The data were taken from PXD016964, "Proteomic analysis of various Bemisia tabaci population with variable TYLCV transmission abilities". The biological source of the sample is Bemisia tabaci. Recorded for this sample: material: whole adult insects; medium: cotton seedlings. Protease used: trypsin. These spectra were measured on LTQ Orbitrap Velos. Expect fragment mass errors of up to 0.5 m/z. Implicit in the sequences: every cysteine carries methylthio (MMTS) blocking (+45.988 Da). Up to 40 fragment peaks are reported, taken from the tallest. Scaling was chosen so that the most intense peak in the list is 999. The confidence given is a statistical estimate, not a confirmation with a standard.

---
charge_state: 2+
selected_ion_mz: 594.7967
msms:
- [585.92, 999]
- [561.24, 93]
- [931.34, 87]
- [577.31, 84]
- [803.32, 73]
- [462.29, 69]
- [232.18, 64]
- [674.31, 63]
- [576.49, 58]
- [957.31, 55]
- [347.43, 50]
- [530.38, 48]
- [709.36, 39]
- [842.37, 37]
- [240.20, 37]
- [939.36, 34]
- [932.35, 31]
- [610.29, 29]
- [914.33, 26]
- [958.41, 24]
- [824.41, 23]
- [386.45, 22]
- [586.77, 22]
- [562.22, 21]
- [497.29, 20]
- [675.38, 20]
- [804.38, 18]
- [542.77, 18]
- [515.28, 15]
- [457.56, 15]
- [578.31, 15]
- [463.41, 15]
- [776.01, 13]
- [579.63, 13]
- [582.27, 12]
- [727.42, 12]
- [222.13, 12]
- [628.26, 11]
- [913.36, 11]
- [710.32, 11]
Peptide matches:
1. EKQELVDDGR | secure, 99%
Mods: none
Elemental formula: C48H81N15O20
Monoisotopic mass: 1187.5782 Da
Precursor mass error: +0.5 ppm
Share of listed intensity explained: 83%
Cleavages seen: 8 of 9
Protein match: Rhodanese domain-containing protein (BEMITA_LOCUS11313, A0A9P0F5C5)
Residues: 76-85
Measured neutral mass: 1187.579 Da
Stretches of unproven order: G9-R10
Assigned peaks:
232.18 → y2
240.20 → b2-H2O
462.29 → y4
463.41 → y4 iso1
497.29 → b4-H2O
530.38 → y9++
561.24 → y5
562.22 → y5 iso1
585.92 → parent-H2O++
610.29 → b5-H2O
674.31 → y6
675.38 → y6 iso1
709.36 → b6-H2O
727.42 → b6
803.32 → y7
804.38 → y7 iso1
824.41 → b7-H2O
842.37 → b7
914.33 → y8-NH3
931.34 → y8
932.35 → y8 iso1
939.36 → b8-H2O
957.31 → b8
958.41 → b8 iso1